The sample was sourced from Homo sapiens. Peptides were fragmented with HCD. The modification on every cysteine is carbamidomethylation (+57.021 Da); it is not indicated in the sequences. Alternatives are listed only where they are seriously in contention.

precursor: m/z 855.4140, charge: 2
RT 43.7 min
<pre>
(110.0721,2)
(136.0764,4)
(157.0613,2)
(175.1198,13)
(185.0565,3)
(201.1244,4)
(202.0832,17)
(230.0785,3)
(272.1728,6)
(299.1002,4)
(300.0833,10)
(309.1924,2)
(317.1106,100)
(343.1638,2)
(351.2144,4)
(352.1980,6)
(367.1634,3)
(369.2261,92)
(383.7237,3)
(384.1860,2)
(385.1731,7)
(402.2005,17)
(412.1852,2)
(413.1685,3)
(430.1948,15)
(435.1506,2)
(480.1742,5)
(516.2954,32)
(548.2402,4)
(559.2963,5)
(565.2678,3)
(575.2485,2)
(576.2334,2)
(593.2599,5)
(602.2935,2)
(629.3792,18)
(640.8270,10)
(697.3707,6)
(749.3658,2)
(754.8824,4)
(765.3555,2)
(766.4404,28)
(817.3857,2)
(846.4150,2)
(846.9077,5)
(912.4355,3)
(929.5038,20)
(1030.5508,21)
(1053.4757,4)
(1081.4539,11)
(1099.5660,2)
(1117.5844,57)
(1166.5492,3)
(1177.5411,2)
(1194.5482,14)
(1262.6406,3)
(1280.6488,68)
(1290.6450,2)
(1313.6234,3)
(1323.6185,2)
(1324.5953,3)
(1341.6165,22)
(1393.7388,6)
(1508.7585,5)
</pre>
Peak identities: 317.1106 b3; 369.2261 y3; 1280.6488 y10; 1117.5844 y9; 516.2954 y4; 766.4404 y6; 1341.6165 b11; 1030.5508 y8; 929.5038 y7; 629.3792 y5; 402.2005 a4; 202.0832 b2; 430.1948 b4; 1194.5482 b10; 175.1198 y1; 1081.4539 b9; 640.8270 y10^2+; 300.0833 b3-17; 272.1728 y2; 1393.7388 y11; 697.3707 y11^2+; 352.1980 y3-17; 593.2599 b5; 1508.7585 y12; 559.2963 y9^2+; 846.9077 precursor-17^2+; 351.2144 y3-18; 136.0764 imm(Y); 299.1002 b3-18; 754.8824 y12^2+; 1053.4757 a9; 413.1685 b4-17; 1313.6234 a11; 230.0785 internal ND; 1166.5492 a10; 565.2678 a5; 1324.5953 b11-17; 1262.6406 y10-18; 185.0565 b2-17; 846.4150 precursor-18^2+; 1323.6185 b11-18; 343.1638 internal NDI; 412.1852 b4-18; 1099.5660 y9-18; 110.0721 imm(H); 576.2334 b5-17; 575.2485 b5-18
Best candidate: SNDIYSTYHLFPPR, 0.99
Elemental formula: C79H112N20O23
Matched intensity: 93%
Measured neutral mass: 1708.813 Da
Residues whose order the peaks leave open: S1-N2